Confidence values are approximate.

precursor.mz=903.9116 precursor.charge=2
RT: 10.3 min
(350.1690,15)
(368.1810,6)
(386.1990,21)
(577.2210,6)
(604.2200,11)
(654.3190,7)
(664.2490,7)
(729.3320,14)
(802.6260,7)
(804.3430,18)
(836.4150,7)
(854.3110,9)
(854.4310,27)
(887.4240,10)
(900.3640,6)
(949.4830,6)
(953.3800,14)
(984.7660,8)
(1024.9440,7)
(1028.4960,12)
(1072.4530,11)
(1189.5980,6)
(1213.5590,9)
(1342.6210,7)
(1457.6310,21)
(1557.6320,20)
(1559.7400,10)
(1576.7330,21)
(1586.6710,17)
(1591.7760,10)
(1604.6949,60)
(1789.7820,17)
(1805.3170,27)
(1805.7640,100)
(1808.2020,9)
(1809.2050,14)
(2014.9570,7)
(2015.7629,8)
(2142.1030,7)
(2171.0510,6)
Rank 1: KEQPGNTVSSGQEDFPS
Reliability: 0.99
Modifications: none; Molecular formula: C75H115N21O31; Monoisotopic mass: 1805.8068 Da; Share of listed intensity explained: 38%; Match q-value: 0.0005; Species: Mus musculus
Interpreted peaks: 1604.6949 [b15] | 854.4310 [b8] | 386.1990 [b3] | 1457.6310 [b14] | 1586.6710 [b15-H2O] | 350.1690 [y3] | 729.3320 [b14(2+)] | 953.3800 [y9] | 1028.4960 [b10] | 1213.5590 [b12] | 836.4150 [b8-H2O] | 654.3190 [b6] | 1342.6210 [b13]

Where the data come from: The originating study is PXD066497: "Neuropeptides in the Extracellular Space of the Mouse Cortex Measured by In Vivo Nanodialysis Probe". The origin of the sample is Mus musculus. The peptides went into the measurement without being digested by a protease. Analysis was carried out on timsTOF Pro.